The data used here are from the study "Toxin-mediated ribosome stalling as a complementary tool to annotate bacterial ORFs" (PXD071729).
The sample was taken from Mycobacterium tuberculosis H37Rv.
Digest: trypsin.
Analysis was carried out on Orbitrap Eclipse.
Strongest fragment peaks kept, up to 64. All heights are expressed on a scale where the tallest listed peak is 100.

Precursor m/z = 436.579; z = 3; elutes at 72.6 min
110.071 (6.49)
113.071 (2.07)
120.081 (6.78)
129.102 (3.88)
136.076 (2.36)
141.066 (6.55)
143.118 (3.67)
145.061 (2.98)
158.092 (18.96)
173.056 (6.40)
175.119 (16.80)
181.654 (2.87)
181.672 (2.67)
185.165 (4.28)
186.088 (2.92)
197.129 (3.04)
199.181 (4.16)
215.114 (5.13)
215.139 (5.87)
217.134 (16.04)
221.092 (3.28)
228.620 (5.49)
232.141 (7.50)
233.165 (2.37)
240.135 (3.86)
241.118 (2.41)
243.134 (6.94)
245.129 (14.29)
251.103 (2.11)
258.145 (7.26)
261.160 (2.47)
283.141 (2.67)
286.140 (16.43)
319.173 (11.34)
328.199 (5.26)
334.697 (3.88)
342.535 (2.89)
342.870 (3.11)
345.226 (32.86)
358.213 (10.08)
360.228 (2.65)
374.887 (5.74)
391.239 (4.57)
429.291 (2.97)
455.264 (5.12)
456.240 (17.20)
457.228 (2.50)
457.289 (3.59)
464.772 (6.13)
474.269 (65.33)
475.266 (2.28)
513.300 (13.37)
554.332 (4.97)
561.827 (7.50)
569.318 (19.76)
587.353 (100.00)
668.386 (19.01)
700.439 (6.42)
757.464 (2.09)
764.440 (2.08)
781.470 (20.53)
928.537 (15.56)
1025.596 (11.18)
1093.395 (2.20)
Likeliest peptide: NAPPFLVIHGSR (0.98)
Calculated monoisotopic mass: 1306.7146 Da; Explained intensity: 40%; Cleavages seen: 9 of 11; Residues the ladder does not order: N1-A2, G10-S11
Annotated peaks: 781.470 -> y7 | 569.318 -> y5 | 668.386 -> y6 | 158.092 -> a2 | 175.119 -> y1 | 928.537 -> y8 | 245.129 -> y2-NH3 | 513.300 -> y9(2+) | 319.173 -> y3 | 1025.596 -> y9 | 358.213 -> internal PFL | 561.827 -> y10(2+) | 120.081 -> immonium F | 110.071 -> immonium H | 464.772 -> y8(2+) | 374.887 -> y10(3+) | 228.620 -> y4(2+) | 455.264 -> internal PPFL | 554.332 -> internal PPFLV | 391.239 -> y7(2+) | 334.697 -> y6(2+) | 342.870 -> y9(3+) 13C | 186.088 -> b2 | 342.535 -> y9(3+) | 283.141 -> b3 | 360.228 -> internal FLV | 764.440 -> y7-NH3
Probably mixed in: DGLLEIGR (2+, m/z 436.75): 173.056 -> b2 | 232.141 -> y2 | 286.140 -> b3 | 345.226 -> y3 | 474.269 -> y4 | 587.353 -> y5 | 700.439 -> y6 | 757.464 -> y7